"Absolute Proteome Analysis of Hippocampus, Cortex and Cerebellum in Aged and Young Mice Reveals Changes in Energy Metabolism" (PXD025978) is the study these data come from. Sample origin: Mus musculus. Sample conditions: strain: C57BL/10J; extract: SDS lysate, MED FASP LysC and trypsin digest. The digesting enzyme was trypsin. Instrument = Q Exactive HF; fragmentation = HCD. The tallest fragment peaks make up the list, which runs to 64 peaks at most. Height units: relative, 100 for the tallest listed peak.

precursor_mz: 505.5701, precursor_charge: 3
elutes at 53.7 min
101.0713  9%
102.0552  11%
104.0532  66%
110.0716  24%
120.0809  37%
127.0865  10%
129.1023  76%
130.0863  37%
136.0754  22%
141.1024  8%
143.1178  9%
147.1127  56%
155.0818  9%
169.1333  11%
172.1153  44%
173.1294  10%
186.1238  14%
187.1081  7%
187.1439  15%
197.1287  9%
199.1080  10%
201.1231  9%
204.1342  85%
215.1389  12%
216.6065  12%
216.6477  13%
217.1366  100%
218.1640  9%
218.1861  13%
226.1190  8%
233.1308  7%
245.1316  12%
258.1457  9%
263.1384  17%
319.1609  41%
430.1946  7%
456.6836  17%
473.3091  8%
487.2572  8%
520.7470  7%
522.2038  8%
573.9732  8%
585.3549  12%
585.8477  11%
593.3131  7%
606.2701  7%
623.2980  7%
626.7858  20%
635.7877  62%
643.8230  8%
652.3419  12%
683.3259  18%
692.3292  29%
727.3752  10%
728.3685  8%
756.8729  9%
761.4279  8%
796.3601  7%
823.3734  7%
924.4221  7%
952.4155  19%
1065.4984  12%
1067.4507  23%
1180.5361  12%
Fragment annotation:
147.11 → y1 +K
204.13 → y2 +G
319.16 → y3 +N(+0.98)
606.27 → y6 +SAE
520.75 → y9 2+ +RMF
635.79 → y11 2+ +TE
692.33 → y12 2+ +L
245.13 → b2 +ML
129.10 → y1-H2O
130.09 → y1-NH3
186.12 → y2-H2O
187.11 → y2-NH3
430.19 → y4-H2O
626.79 → y11-H2O 2+
683.33 → y12-H2O 2+
217.14 → a2
187.14 → int. LT-CO
197.13 → int. LT-H2O
215.14 → int. LT
102.06 → E immonium
104.05 → M immonium
120.08 → F immonium
Sequence: MLTERMFSAEN(+0.98)GK
P(correct): 99%
Alternative assignments: none found
PTMs: deamidation on N11
Chemical formula: C63H103N17O22S2
Monoisotopic mass: 1513.6905 Da
Precursor mass error: -1.3 ppm
Backbone bonds with an ion: 7 of 12
From protein: Transaldolase (Taldo1, Q93092)
Residues: 325-337
Organism: Mus musculus
Observed mass: 1513.688 Da
Residues whose order the peaks leave open: T3-E4, R5-F7, S8-E10